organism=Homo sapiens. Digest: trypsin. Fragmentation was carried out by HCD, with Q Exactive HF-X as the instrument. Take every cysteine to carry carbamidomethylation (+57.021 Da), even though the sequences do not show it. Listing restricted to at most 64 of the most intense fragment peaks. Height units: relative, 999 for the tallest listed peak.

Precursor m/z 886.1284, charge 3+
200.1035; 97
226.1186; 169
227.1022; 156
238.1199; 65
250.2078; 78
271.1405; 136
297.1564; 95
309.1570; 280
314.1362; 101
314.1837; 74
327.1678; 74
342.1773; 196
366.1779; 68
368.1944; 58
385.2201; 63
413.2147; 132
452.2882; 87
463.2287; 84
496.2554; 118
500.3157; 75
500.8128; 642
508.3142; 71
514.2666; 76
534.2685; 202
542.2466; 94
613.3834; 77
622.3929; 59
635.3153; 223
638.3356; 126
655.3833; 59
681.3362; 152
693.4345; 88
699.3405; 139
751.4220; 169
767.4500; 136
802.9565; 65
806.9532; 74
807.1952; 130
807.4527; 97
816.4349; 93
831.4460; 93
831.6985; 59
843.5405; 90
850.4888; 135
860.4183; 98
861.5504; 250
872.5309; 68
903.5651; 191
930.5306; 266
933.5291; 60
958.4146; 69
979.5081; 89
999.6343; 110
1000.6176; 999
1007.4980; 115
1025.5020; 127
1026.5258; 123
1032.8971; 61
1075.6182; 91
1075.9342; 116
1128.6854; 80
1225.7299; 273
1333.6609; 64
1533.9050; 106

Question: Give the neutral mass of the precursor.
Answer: Computed: 2655.363 Da. Method: (m/z − 1.00728) × 3.

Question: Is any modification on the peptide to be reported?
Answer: Yes, phosphorylation on T17 and a SILAC label on K30.

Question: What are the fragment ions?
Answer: 250.2078 (y2 +VK[+4.0251]), 622.3929 (y6), 693.4345 (y7 +A), 903.5651 (y9 +PL), 452.2882 (y9(2+)), 1000.6176 (y10 +P), 500.8128 (y10(2+)), 1128.6854 (y12 +GA), 1225.7299 (y13 +P), 816.4349 (y17(2+)), 979.5081 (y21(2+)), 200.1035 (b3 +GAA), 271.1405 (b4 +A), 342.1773 (b5 +A), 413.2147 (b6 +A), 514.2666 (b7 +T), 699.3405 (b9 +GQ), 1025.5020 (b13), 767.4500 (y17-H3PO4(2+)), 802.9565 (y18-H3PO4(2+)), 930.5306 (y21-H3PO4(2+)), 496.2554 (b7-H2O), 681.3362 (b9-H2O), 1007.4980 (b13-H2O), 1333.6609 (b17-H3PO4), 314.1837 (a5), 385.2201 (a6), 226.1186 (internal QP), 297.1564 (internal APAG), 327.1678 (internal PGTA)

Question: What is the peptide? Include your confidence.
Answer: GAAAAATGQPGTAPAGT[+79.9663]PGAPPLAGMAIVK[+4.0251], highly likely, 90%

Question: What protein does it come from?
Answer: Transcription intermediary factor 1-beta (TRIM28, Q13263), residues 525 to 554.

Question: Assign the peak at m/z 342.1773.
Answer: The m/z 342.1773 peak is b5, meaning the first 5 residues (GAAAA), charge 1+.

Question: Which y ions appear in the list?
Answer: y2, y6, y7, y9, y10, y12, y13, y17 and y21.

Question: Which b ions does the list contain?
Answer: b3, b4, b5, b6, b7, b9 and b13.